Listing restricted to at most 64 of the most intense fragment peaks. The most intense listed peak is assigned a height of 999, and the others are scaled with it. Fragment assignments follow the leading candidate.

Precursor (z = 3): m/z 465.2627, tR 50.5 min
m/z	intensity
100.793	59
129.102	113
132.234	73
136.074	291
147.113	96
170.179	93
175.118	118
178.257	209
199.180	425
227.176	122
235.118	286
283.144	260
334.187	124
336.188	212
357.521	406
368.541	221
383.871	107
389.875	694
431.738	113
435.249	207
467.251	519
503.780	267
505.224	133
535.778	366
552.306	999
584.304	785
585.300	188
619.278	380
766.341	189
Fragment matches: 552.31 is y10-CH4SO 2+; 584.30 is y10 2+; 389.88 is y10 3+; 467.25 is y8 2+; 199.18 is a2; 357.52 is y9 3+; 535.78 is y9 2+; 503.78 is y9-CH4SO 2+; 435.25 is y8-CH4SO 2+; 227.18 is b2; 175.12 is y1; 431.74 is y7 2+
Sequence: LLPHASRPIM(ox)SR (0.90)
Calculated mass: 1392.7660 Da; Error: +0.2 ppm; Backbone bonds with an ion: 5 of 11; Measured neutral mass: 1392.766 Da; Order taken from the database: S6-S11

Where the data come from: Experimental condition: organism: Saccharomyces cerevisiae. Protease: trypsin. Fragmentation technique: HCD.